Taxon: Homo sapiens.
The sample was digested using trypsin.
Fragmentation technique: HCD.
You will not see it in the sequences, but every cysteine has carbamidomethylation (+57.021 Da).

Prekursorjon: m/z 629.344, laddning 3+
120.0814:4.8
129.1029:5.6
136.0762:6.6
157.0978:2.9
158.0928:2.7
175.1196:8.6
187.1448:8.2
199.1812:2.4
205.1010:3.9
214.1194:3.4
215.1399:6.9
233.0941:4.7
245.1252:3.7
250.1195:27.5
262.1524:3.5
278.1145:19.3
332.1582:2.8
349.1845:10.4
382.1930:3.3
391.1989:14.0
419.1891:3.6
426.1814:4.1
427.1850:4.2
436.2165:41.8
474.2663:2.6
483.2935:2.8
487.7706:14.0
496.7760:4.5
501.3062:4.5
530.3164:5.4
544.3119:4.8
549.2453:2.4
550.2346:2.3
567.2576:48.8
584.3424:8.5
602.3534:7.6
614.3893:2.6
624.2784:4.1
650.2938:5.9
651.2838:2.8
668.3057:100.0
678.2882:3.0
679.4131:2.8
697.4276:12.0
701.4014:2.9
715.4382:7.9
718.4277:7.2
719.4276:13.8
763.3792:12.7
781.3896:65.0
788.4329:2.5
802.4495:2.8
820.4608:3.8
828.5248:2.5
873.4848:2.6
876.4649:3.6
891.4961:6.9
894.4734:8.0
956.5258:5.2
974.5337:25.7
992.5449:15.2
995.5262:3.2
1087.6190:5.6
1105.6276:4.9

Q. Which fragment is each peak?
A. imm Y (136.0762), y1-17 (158.0928), y1 (175.1196), LT-28 internal (187.1448), TM-28 internal (205.1010), LT internal (215.1399), TM internal (233.0941), y2-17 (245.1252), a2 (250.1195), y2 (262.1524), b2 (278.1145), y3-17 (332.1582), y3 (349.1845), y7-18(2+) (382.1930), b3 (391.1989), y4-17 (419.1891), y4 (436.2165), b9-18(2+) (487.7706), b9(2+) (496.7760), b10-18(2+) (544.3119), y5-18 (549.2453), y5-17 (550.2346), y5 (567.2576), y6-18 (650.2938), y6-17 (651.2838), y6 (668.3057), b6-18 (701.4014), y7-18 (763.3792), y7 (781.3896), b7-18 (802.4495), b7 (820.4608), b8-18 (873.4848), y8-18 (876.4649), b8 (891.4961), y8 (894.4734), b9-18 (974.5337), b9 (992.5449), y9 (995.5262), b10-18 (1087.6190), b10 (1105.6276)

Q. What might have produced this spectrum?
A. NYIKSLTATILTMSSSR, probability 99%

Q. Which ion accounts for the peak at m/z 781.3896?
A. The annotation at m/z 781.3896 is y7, which stands for the last 7 residues (LTMSSSR), charge 1+.

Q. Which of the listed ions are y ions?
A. y1, y2, y3, y4, y5, y6, y7, y8 and y9.

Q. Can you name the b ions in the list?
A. b2, b3, b7, b8, b9 and b10.

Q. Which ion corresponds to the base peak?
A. m/z 668.3057 corresponds to y6, i.e. the last 6 residues (TMSSSR), charge 1+.